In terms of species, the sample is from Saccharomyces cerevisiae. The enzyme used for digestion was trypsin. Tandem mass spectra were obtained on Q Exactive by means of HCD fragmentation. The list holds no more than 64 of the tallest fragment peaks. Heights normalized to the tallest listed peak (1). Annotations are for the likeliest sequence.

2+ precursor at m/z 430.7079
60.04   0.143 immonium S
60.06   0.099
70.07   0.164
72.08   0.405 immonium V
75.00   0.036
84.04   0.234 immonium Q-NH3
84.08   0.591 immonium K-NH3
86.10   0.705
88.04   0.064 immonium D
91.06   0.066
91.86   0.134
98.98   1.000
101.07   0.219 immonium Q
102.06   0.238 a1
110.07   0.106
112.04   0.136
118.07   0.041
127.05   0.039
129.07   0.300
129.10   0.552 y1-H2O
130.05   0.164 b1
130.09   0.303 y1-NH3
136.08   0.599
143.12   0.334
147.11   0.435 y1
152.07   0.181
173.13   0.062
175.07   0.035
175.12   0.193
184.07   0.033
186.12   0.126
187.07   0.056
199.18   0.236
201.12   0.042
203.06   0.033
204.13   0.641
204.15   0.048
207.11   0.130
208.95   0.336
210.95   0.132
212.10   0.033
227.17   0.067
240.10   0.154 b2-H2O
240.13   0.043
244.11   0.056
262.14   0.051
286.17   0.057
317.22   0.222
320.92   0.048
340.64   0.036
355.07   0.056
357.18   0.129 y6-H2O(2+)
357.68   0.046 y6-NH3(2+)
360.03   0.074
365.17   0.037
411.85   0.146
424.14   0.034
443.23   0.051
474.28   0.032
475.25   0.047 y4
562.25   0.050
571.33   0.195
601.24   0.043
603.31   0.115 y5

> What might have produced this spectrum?
  (ac)-SQQDNVK (good, 95%)

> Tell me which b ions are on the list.
b1.

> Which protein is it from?
Lysine--tRNA ligase, cytoplasmic (KRS1, P15180), residues 2 to 8.

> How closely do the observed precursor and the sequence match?
Expected m/z 430.7091; deviation -2.7 ppm.

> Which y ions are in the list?
y1, y4 and y5.